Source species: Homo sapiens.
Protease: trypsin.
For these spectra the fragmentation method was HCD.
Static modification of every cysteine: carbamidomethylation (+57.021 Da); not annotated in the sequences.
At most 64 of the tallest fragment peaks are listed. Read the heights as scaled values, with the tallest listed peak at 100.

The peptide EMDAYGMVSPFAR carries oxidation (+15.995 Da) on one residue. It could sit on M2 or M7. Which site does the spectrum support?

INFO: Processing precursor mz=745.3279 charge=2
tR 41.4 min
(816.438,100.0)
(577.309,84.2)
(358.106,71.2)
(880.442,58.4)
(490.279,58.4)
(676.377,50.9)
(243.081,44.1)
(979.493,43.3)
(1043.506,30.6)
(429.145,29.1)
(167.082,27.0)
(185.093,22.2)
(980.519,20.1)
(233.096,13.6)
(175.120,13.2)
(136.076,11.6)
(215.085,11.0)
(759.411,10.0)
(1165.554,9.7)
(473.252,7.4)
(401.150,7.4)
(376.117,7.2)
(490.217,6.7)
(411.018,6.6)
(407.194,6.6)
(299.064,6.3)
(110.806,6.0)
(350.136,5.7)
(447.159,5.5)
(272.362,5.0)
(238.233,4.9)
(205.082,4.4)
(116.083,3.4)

The site that agrees with b3 at 376.117, y8 at 880.442 and y9 at 1043.506 is M7 and not M2. The modification sits at M7, so the peptide is EMDAYGM(ox)VSPFAR.

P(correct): 99%
Ions assigned: 136.076 (Y immonium) | 167.082 (internal SP-H2O) | 175.120 (y1) | 185.093 (internal SP) | 233.096 (a2) | 243.081 (b2-H2O) | 350.136 (internal DAY) | 358.106 (b3-H2O) | 376.117 (b3) | 429.145 (b4-H2O) | 447.159 (b4) | 473.252 (y4-NH3) | 490.279 (y4) | 577.309 (y5) | 676.377 (y6) | 816.438 (y8-CH4SO) | 880.442 (y8) | 1043.506 (y9)